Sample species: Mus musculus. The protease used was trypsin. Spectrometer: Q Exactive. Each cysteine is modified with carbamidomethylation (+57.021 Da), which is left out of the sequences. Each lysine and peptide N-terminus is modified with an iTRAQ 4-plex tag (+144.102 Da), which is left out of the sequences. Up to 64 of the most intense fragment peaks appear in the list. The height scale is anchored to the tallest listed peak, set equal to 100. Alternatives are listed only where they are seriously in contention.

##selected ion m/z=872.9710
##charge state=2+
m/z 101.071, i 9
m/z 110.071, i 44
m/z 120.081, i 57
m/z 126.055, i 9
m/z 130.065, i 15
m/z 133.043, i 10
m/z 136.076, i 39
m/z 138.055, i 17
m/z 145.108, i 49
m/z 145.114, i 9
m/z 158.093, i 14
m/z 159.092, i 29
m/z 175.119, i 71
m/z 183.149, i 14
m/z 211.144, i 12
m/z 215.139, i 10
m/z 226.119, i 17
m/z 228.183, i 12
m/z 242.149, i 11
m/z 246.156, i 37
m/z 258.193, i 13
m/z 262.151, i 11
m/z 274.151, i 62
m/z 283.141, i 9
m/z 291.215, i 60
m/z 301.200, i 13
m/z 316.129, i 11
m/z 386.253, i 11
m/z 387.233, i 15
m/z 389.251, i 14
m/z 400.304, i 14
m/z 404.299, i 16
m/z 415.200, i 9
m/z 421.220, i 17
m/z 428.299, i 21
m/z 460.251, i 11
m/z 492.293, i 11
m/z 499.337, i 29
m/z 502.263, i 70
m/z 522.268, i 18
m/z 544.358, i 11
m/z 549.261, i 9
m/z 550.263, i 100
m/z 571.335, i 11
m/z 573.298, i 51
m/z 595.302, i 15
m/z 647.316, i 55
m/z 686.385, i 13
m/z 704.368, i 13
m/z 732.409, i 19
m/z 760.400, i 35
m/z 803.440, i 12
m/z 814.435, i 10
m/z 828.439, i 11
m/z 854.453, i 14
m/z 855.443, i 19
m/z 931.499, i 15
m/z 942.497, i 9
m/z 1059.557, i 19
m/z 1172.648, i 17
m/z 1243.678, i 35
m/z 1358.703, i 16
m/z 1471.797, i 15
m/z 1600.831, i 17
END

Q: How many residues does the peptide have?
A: It has 13 residues.

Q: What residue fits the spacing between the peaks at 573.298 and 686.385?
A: Observed 113.087, residue mass 113.084, matched to leucine or isoleucine (L/I).

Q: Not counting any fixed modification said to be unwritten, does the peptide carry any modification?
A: No modifications to list.

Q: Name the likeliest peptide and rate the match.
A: ELDALQQVWEITR
ID confidence: almost certain, 99%

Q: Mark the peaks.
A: 175.119: y1, 502.263: b3, 274.151: b1, 573.298: b4, 145.108: tag ion, 246.156: a1, 1243.678: y10, 159.092: imm. W, 1059.557: y8, 1172.648: y9, 1358.703: y11, 387.233: b2, 931.499: y7, 1471.797: y12, 158.093: y1-NH3, 389.251: y3, 704.368: y5, 686.385: b5, 803.440: y6, 814.435: b6, 101.071: imm. Q, 942.497: b7, 415.200: VWE internal

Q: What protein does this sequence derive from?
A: Dynein axonemal heavy chain 2 (Dnah2, P0C6F1), residues 1261 to 1273.